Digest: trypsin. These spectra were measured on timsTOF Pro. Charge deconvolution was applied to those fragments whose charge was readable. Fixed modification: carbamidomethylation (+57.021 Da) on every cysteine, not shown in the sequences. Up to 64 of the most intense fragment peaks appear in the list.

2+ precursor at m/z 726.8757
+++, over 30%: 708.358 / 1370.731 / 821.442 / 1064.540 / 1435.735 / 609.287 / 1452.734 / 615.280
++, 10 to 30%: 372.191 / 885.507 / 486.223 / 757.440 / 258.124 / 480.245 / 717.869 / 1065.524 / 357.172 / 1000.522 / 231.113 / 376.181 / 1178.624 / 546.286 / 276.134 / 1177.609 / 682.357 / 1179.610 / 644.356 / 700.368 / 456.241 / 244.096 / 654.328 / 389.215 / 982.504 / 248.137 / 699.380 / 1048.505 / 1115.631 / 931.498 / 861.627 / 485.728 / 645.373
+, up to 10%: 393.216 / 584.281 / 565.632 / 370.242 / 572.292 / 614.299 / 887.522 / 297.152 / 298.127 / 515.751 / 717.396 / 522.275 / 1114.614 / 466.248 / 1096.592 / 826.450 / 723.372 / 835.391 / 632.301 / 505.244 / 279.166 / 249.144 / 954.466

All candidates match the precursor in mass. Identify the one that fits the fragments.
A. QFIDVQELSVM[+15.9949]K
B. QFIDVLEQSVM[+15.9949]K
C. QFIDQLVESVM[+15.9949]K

Chosen: C (QFIDQLVESVM[+15.9949]K). Compare the matched b and y ions: 6 for A, 6 for B and 10 for C.

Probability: 99%
Annotation:
| m/z | ion |
|---|---|
| 708.36 | y6 |
| 821.44 | y7 |
| 1064.54 | y9 |
| 609.29 | y5 |
| 1452.73 | precursor |
| 615.28 | b5-NH3 |
| 372.19 | b3-NH3 |
| 885.51 | y8-CH4SO |
| 757.44 | y7-CH4SO |
| 258.12 | b2-H2O |
| 480.25 | y4 |
| 717.87 | precursor-H2O^2 |
| 1000.52 | y9-CH4SO |
| 276.13 | b2 |
| 1177.61 | y10 |
| 644.36 | y6-CH4SO |
| 456.24 | internal-DQLV |
| 654.33 | y11-NH3^2 |
| 389.22 | b3 |
| 248.14 | a2 |
| 931.50 | y8-H2O |
| 393.22 | y3 |
| 614.30 | b5-H2O |
| 466.25 | y8-H2O^2 |
| 826.45 | b7-H2O |
| 632.30 | b5 |